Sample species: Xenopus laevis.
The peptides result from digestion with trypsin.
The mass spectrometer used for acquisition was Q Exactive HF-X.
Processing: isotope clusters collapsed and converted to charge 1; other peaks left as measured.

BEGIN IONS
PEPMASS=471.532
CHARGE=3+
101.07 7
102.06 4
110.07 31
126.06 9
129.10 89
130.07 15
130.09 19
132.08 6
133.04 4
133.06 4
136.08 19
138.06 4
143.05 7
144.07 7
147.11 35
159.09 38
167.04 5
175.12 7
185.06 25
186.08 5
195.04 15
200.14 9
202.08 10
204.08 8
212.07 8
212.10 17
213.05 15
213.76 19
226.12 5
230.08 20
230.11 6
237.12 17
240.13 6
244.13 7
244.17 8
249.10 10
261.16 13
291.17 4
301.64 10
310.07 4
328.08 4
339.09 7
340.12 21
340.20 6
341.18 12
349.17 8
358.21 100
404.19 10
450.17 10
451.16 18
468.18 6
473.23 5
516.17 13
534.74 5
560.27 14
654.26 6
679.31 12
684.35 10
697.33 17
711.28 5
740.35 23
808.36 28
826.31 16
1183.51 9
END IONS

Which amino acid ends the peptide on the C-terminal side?
K, that is, lysine.

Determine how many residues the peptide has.
Length: 12 residues.

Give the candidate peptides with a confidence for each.
DNDGWQHSDPNK (99%)

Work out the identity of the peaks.
- Imm-Q, 101.07
- Imm-H, 110.07
- y(1)-H2O, 129.10
- y(1)-NH3, 130.09
- y(1), 147.11
- Imm-W, 159.09
- a(2), 202.08
- b(2)-H2O, 212.07
- internal-PN, 212.10
- b(2)-NH3, 213.05
- b(2), 230.08
- y(4)^2, 237.12
- y(2)-NH3, 244.13
- y(2), 261.16
- b(3)-NH3, 328.08
- internal-HSD, 340.12
- y(3)-H2O, 340.20
- y(3)-NH3, 341.18
- y(6)^2, 349.17
- y(3), 358.21
- y(7)-H2O^2, 404.19
- internal-QHSD, 468.18
- y(4), 473.23
- y(9)^2, 534.74
- y(5), 560.27
- y(6)-H2O, 679.31
- y(6), 697.33
- y(7)-NH3, 808.36
- y(10), 1183.51

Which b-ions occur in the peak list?
b2.

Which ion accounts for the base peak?
The m/z 358.21 peak is y(3), meaning the last 3 residues (PNK), charge 1+.

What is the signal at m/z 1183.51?
The signal at m/z 1183.51 corresponds to y(10), namely the last 10 residues (DGWQHSDPNK), charge 1+.